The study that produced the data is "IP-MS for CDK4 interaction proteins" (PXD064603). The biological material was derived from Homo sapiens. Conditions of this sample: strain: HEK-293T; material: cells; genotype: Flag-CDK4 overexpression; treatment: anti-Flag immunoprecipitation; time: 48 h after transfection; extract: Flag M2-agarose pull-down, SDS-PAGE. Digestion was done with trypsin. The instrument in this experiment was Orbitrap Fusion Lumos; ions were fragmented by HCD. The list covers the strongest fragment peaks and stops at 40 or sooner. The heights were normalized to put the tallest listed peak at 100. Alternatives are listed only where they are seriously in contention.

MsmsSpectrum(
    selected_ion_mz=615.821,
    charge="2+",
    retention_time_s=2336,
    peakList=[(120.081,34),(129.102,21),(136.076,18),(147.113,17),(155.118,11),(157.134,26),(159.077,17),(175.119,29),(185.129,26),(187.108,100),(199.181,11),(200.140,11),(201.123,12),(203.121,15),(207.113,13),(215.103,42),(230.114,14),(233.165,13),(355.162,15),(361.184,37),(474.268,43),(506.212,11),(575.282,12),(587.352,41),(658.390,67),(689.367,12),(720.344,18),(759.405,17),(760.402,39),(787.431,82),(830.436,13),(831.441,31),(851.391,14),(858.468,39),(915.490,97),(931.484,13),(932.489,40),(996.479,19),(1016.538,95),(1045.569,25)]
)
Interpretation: DVTGAEALLE(+57.02)R (confidence 0.90)
Formula: C51H87N15O20; Intensity explained: 65%; Bond coverage: 9 of 10; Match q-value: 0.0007; Measured neutral mass: 1229.627 Da; Residues whose order the peaks leave open: D1-V2
Annotated peaks:
- 175.119: y1
- 361.184: y2
- 474.268: y3
- 587.352: y4
- 658.390: y5
- 787.431: y6
- 858.468: y7
- 915.490: y8
- 1016.538: y9
- 215.103: b2
- 355.162: b4-H2O
- 187.108: a2
- 157.134: int AL-CO
- 159.077: int TG
- 185.129: int AL
- 201.123: int VT
- 230.114: int TGA